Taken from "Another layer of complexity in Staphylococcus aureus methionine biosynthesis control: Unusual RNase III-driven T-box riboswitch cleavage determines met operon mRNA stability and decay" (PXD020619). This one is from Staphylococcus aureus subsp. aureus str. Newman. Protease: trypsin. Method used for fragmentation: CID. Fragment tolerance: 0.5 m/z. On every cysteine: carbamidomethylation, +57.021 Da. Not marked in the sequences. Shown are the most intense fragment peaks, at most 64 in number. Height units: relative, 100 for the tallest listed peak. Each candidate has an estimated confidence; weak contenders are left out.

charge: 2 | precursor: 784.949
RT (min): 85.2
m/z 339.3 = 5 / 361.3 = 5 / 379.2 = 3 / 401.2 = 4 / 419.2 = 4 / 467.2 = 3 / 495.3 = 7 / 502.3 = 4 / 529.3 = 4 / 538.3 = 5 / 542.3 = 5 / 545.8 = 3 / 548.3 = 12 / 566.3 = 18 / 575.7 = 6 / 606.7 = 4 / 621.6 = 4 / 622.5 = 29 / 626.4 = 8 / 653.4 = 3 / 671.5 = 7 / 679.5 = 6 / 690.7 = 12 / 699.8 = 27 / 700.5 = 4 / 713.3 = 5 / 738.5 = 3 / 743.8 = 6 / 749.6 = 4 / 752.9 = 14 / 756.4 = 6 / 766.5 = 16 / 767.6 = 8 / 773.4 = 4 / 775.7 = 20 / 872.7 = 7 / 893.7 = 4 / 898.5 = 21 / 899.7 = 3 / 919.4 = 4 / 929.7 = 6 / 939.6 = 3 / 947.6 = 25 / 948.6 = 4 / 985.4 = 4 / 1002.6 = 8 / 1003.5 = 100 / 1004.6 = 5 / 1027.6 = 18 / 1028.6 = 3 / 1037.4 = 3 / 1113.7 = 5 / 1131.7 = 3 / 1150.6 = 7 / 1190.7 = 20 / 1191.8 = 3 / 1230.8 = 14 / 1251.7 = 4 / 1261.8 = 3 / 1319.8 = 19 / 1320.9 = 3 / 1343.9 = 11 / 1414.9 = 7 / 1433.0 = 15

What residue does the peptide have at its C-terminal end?
Lysine [K].

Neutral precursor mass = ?
Using (m/z − 1.00728) × 2, the mass is 1567.883 Da.

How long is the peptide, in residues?
13 residues long.

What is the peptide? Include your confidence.
1. K[Label:13C(6)15N(2)]LEYELYPSVIAK[Label:13C(6)15N(2)], probability 0.99

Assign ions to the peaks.
y3 (339.3); b3-H2O (361.3); b4 (542.3); y6 (622.5); b5-H2O (653.4); b5 (671.5); b6-H2O (766.5); y8 (898.5); y8 M+1 (899.7); b7 (947.6); b7 M+1 (948.6); y9 (1027.6); y9 M+1 (1028.6); b9-H2O (1113.7); b9 (1131.7); y10 (1190.7); y10 M+1 (1191.8); b10 (1230.8); y11 (1319.8); y11 M+1 (1320.9); b11 (1343.9); y12 (1433.0)

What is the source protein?
Phosphoribosylglycinamide formyltransferase (purN, P65897), residues 173 to 185.

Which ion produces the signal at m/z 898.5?
m/z 898.5 is y8: the last 8 residues (LYPSVIAK), charge 1+.